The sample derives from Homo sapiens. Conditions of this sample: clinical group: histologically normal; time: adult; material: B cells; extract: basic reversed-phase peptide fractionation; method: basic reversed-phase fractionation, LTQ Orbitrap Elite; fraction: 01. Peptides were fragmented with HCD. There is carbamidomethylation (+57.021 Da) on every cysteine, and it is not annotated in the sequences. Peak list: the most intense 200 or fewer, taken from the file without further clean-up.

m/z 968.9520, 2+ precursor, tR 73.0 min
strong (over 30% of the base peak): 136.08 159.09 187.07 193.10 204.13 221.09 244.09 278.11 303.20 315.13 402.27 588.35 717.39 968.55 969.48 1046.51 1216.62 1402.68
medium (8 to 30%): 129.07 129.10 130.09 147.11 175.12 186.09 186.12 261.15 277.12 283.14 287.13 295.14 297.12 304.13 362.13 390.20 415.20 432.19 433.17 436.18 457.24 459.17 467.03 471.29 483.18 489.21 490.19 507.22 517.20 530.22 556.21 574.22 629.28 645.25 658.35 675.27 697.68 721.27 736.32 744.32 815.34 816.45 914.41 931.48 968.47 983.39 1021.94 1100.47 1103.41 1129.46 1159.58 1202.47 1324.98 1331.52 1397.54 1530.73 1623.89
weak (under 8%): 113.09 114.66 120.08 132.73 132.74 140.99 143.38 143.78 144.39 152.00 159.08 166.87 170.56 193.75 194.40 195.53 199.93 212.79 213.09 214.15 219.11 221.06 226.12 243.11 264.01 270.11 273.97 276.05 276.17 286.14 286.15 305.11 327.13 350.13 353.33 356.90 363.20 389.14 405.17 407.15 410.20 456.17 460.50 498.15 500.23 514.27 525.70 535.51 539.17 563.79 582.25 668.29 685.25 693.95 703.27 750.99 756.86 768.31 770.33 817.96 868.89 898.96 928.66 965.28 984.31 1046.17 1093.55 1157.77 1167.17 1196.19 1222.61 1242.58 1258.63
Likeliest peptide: GYGEGAGEGIDDVEWVVGK (99%)
Mass error: +2.3 ppm
Matched intensity: 55%
Bonds covered: 15 of 18
Neutral mass: 1935.889 Da
Matched peaks:
y3	303.20
y2	204.13
a2	193.10
internal-GEG	244.09
immonium Y	136.08
y11	1216.62
internal-GE	187.07
y5	588.35
b3	278.11
y13	1402.68
immonium W	159.09
y4	402.27
b2	221.09
y9	1046.51
y6	717.39
internal-GEGA	315.13
y1-H2O	129.10
y15	1530.73
b6-H2O	517.20
y1	147.11
y10	1159.58
b14-H2O	1331.52
y7	816.45
y2-H2O	186.12
b13-H2O	1202.47
internal-GA	129.07
internal-GAG	186.09
internal-DDVE	459.17
b7-H2O	574.22
internal-VEW	415.20
b12-H2O	1103.41
b8	721.27
y8	931.48
y1-NH3	130.09
internal-DVEW	530.22
b8-H2O	703.27
y15-H2O^2	756.86
internal-VEWV	514.27
b4-H2O	389.14
b4	407.15
internal-GID	286.14
internal-WV	286.15
internal-YGE	350.13
internal-GE-CO	159.08